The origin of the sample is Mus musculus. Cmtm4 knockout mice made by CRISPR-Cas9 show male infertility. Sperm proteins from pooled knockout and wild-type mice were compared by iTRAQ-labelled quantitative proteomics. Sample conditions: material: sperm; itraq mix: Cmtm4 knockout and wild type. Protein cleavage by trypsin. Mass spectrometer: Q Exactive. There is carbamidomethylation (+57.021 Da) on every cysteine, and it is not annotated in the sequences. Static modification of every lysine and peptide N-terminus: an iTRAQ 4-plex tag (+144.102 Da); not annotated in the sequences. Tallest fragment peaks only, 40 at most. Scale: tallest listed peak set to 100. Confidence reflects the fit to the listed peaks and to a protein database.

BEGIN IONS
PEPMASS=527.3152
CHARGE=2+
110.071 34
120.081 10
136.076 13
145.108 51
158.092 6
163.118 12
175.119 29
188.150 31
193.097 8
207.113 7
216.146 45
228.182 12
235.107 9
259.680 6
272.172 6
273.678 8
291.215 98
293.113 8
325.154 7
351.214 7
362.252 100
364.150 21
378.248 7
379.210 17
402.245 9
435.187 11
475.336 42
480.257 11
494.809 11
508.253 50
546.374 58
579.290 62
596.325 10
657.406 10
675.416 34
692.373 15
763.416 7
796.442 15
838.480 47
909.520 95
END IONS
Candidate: AYEAIAK
Conf.: strong, 90%
PTMs: only the fixed ones | Calculated monoisotopic mass: 1052.6110 Da | Explained intensity: 70% | Backbone bonds with an ion: 6 of 6 | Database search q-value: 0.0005 | Stretches of unproven order: none
Peak assignments:
mz,ion
136.076,imm(Y)
145.108,whole tag
188.150,a1
216.146,b1
291.215,y1
293.113,int YE
351.214,a2
362.252,y2
364.150,int YEA
379.210,b2
475.336,y3
480.257,a3
508.253,b3
546.374,y4
579.290,b4
657.406,y5-H2O
675.416,y5
692.373,b5
763.416,b6
838.480,y6